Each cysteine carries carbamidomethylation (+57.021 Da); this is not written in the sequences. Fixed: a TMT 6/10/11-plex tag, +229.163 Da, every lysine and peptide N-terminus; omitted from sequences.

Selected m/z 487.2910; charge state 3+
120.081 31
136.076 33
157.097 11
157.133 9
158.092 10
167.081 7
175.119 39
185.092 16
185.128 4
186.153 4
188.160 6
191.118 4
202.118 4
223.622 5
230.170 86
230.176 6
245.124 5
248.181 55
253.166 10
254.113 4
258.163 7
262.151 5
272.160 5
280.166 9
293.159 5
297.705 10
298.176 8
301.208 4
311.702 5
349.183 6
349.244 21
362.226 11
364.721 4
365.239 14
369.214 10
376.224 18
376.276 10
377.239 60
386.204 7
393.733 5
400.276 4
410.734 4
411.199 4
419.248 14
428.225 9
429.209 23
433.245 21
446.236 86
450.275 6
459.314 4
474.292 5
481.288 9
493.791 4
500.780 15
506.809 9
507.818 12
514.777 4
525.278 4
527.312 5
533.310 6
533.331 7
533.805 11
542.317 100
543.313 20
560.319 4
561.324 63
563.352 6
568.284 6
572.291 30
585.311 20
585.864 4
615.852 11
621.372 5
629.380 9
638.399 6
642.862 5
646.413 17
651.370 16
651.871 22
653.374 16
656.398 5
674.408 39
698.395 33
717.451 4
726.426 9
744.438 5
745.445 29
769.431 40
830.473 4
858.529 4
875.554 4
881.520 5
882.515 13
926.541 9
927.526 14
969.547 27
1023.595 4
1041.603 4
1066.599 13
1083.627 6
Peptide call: FPSLALRPSSR (confidence 0.99)
Calculated mass: 1458.8510 Da
Error: +0.1 ppm
Intensity explained: 66%
Backbone bonds with an ion: 10 of 10
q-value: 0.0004
Source protein: Phosphatidylinositol 4,5-bisphosphate 5-phosphatase A (Inpp5j, Q9JMC1)
Protein positions: 889-899
Taxon: Rattus norvegicus
Stretches of unproven order: none
Annotated peaks: imm(F) = 120.081, int(PS-CO) = 157.097, int(LA-CO) = 157.133, y1-NH3+ = 158.092, int(PS-H2O) = 167.081, y1+ = 175.119, int(PS) = 185.092, int(LA) = 185.128, y4++ = 223.622, cleaved tag = 230.170, y2-NH3+ = 245.124, y2+ = 262.151, int(SLA) = 272.160, int(PSL-H2O) = 280.166, y5-NH3++ = 293.159, int(PSL) = 298.176, y3+ = 349.183, a1+ = 349.244, int(PSLA) = 369.214, b1+ = 377.239, y7++ = 393.733, y4-H2O+ = 428.225, y4-NH3+ = 429.209, y4+ = 446.236, y8++ = 450.275, b2+ = 474.292, precursor-H2O+++ = 481.288, y9++ = 493.791, b7++ = 507.818, y10-H2O++ = 533.310, a3+ = 533.331, y10-NH3++ = 533.805, y10++ = 542.317, b3-H2O+ = 543.313, b3+ = 561.324, y5-NH3+ = 585.311, int(PSLALR) = 638.399, a4+ = 646.413, b4-H2O+ = 656.398, b4+ = 674.408, y6-NH3+ = 698.395, a5+ = 717.451, b5+ = 745.445, y7-NH3+ = 769.431, b6+ = 858.529, y8-NH3+ = 882.515, y9-NH3+ = 969.547, y10-NH3+ = 1066.599, y10+ = 1083.627

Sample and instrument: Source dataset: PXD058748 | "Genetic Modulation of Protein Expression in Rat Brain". organism=Rattus norvegicus. Proteins were cut into peptides with trypsin. Fragment spectra were generated by HCD and measured on Orbitrap Fusion.